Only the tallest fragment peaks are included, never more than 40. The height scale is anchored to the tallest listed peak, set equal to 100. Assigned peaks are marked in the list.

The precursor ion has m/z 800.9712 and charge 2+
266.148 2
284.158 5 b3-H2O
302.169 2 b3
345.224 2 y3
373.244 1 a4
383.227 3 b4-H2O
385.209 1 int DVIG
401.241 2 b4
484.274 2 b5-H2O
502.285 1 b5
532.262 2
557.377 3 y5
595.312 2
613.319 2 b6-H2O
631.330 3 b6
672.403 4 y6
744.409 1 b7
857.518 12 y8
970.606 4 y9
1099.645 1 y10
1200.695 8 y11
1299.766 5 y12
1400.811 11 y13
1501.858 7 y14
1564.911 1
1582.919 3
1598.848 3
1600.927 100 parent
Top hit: VTTVTEIGKDVIGLR
Reliability: 99%
Modified residues: none
Monoisotopic mass: 1599.9196 Da
Precursor error: +5.2 ppm
Matched intensity: 93%
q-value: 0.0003
Precursor neutral mass: 1599.928 Da
Stretches of unproven order: G8-K9, V11-I12, G13-R15

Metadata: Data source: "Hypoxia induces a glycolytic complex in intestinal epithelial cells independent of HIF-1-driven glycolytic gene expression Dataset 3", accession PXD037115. Sample from Homo sapiens. Conditions of this sample: strain: Caco-2; material: cells. Protease: trypsin. For these measurements the instrument was Q Exactive. Fragment m/z values are singly charged equivalents where a charge could be assigned, and as recorded otherwise.